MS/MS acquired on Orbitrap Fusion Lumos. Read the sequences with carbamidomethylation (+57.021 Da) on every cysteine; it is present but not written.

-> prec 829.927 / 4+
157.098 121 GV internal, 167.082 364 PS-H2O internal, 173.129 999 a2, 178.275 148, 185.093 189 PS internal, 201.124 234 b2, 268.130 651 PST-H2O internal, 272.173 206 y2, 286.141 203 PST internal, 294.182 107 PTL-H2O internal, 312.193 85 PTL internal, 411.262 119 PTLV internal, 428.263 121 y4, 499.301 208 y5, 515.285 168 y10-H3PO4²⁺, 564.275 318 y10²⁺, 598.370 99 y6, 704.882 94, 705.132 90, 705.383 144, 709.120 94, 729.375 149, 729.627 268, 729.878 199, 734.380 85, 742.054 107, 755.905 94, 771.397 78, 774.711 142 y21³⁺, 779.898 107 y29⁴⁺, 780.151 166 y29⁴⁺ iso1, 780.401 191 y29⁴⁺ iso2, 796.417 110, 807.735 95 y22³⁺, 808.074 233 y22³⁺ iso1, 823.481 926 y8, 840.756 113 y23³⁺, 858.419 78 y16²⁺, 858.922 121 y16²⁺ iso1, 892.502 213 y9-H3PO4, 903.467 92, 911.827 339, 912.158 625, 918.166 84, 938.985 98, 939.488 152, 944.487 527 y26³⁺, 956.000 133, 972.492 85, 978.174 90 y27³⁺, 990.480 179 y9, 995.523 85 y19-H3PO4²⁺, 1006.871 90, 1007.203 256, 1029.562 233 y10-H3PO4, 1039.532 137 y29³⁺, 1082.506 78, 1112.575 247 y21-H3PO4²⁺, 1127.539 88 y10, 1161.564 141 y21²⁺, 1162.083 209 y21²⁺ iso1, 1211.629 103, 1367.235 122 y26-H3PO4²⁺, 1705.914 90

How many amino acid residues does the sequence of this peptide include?
It contains 31 residues.

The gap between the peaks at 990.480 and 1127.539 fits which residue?
Subtraction gives 137.059, which matches the residue mass of histidine (H) (137.059).

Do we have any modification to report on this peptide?
Yes. Reportable: phosphorylation on S23.

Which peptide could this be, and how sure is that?
TVPSTPTLVVPHRTDGFAEAIHS[Phospho]PQVAGVPR
Est. probability: 99%
Other candidates: none